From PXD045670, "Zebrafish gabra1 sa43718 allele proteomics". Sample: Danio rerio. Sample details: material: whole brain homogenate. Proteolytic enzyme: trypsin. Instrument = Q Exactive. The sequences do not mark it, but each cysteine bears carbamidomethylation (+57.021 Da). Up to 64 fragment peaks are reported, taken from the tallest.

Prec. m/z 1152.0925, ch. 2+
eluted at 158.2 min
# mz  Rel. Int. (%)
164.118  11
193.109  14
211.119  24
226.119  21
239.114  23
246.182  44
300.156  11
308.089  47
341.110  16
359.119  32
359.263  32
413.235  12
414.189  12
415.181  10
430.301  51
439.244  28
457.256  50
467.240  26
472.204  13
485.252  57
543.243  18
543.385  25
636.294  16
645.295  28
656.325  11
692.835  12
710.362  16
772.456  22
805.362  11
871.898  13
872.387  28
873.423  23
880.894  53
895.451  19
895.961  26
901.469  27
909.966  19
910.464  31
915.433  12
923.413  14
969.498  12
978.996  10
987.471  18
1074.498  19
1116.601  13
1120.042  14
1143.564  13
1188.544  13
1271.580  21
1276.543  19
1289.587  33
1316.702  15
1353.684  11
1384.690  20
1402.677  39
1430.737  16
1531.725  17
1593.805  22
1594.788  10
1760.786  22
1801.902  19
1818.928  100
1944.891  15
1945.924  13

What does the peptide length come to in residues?
Length: 20 residues.

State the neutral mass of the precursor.
With 1.00728 as the proton mass, (m/z − 1.00728) × 2 = 2302.170 Da.

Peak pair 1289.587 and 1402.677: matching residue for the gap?
The residue matching the gap of 113.090 is leucine or isoleucine (L/I), residue mass 113.084.

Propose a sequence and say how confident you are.
VFTHPQYNSNTIENDIALVK
Posterior probability: 99%

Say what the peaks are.
y16 (1818.928), b4 (485.252), b15²⁺ (880.894), y4 (430.301), a4 (457.256), y2 (246.182), b12 (1402.677), b11 (1289.587), y3 (359.263), internal END (359.119), y16²⁺ iso1 (910.464), b15-NH3²⁺ (872.387), b11²⁺ (645.295), b4-H2O (467.240), y5 (543.385), internal TH-CO (211.119), b7 (873.423), internal TH (239.114), y14 (1593.805), y7 (772.456), b15 (1760.786), internal PQ (226.119), b11-H2O (1271.580), y16²⁺ (909.966), y16-NH3 (1801.902), b9 (1074.498), b8 (987.471), b13 (1531.725), b6 (710.362), b11-H2O²⁺ (636.294), internal END-H2O (341.110), y13 (1430.737), y12 (1316.702), b17 (1944.891), p-NH3²⁺ (1143.564), b10 (1188.544), internal IEND (472.204), b15-H2O²⁺ (871.898), b12-H2O²⁺ (692.835), y17-H2O²⁺ (969.498), internal DIA (300.156)

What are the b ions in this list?
b4, b6, b7, b8, b9, b10, b11, b12, b13, b15 and b17.

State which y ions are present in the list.
y2, y3, y4, y5, y7, y12, y13, y14 and y16.

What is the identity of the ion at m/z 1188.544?
The identity of the m/z 1188.544 peak is b10: the first 10 residues (VFTHPQYNSN), charge 1+.

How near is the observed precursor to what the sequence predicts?
Error +4.8 ppm vs. calculated m/z 1152.0870.